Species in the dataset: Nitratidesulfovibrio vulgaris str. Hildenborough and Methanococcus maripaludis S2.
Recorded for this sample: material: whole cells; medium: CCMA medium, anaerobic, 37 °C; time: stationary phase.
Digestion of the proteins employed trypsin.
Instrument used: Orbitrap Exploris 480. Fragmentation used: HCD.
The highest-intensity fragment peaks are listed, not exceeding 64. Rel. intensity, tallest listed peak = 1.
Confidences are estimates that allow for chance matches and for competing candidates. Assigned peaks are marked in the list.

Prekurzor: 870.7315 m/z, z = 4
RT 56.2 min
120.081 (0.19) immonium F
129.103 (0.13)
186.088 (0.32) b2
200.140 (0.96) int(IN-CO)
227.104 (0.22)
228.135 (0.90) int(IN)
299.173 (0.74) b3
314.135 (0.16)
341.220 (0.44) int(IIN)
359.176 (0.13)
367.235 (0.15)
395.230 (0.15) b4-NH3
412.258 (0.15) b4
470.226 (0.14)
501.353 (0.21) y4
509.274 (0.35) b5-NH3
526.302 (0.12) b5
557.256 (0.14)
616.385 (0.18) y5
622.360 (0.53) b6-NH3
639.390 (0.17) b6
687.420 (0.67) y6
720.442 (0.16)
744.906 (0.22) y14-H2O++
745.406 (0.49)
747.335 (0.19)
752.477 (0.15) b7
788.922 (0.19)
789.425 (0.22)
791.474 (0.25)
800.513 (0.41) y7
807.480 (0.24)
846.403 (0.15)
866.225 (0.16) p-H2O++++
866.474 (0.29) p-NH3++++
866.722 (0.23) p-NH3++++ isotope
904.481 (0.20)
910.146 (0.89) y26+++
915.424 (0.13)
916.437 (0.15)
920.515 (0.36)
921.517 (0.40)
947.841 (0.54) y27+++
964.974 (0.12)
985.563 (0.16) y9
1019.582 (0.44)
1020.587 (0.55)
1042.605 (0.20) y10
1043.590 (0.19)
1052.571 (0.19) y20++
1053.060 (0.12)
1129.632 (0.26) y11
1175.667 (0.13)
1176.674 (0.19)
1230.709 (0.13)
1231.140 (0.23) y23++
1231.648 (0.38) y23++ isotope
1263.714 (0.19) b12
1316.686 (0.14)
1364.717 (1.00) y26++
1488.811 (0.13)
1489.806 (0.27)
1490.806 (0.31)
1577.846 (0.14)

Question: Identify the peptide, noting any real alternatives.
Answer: QGIINILPAVDELVDRVAGEFTSGNAIADVKVR (99%)

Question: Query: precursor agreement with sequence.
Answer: We calculate m/z 870.7269, so the error is +5.3 ppm.

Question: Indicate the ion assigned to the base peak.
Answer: m/z 1364.717 = y26++; the last 26 residues (PAVDELVDRVAGEFTSGNAIADVKVR), charge 2+.